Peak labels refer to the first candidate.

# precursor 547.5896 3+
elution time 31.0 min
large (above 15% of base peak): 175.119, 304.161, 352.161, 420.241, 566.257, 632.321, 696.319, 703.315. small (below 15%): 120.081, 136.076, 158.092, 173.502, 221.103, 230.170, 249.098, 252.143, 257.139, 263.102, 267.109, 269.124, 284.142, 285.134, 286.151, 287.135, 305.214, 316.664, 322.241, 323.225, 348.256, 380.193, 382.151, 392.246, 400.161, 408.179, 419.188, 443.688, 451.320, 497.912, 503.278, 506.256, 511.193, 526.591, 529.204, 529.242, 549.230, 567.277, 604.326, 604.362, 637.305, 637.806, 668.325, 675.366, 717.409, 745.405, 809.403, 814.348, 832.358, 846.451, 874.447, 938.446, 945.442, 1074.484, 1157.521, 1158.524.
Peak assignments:
- 175.119: y1 +R
- 304.161: y2 +E
- 419.188: y3 +D
- 566.257: y4 +F
- 703.315: y5 +H
- 352.161: y5^2
- 832.358: y6 +E
- 945.442: y7 +L
- 1074.484: y8 +E
- 420.241: b1 +[+304.2071]-D
- 567.277: b2 +M[+15.9949]
- 696.319: b3 +E
- 809.403: b4 +L
- 938.446: b5 +E
- 158.092: y1-NH3
- 286.151: y2-H2O
- 287.135: y2-NH3
- 549.230: y4-NH3
- 814.348: y6-H2O
- 1157.521: y9-CH4SO
- 503.278: b2-CH4SO
- 632.321: b3-CH4SO
- 745.405: b4-CH4SO
- 874.447: b5-CH4SO
- 392.246: a1
- 668.325: a3
- 249.098: int. EH-H2O
- 257.139: int. HF-CO
- 263.102: int. FD
- 267.109: int. EH
- 285.134: int. HF
- 380.193: int. LEH
- 400.161: int. HFD
- 529.204: int. EHFD
- 120.081: imm(F)
- 305.214: intact tag
- 1158.524: y9-CH4SO isotope
Putative peptide: [+304.2071]-DM[+15.9949]ELEHFDER
Match probability: 99%
Next best: none found
Elemental formula: C63[13C]7H106N16[15N]2O25S
Bond coverage: 9 of 9
Neutral mass: 1639.747 Da

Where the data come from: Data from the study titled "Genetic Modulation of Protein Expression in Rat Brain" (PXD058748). organism=Rattus norvegicus. Sample conditions: material: whole brain. The proteins were cleaved with trypsin. The mass spectrometer used was Orbitrap Fusion, with HCD as the fragmentation method.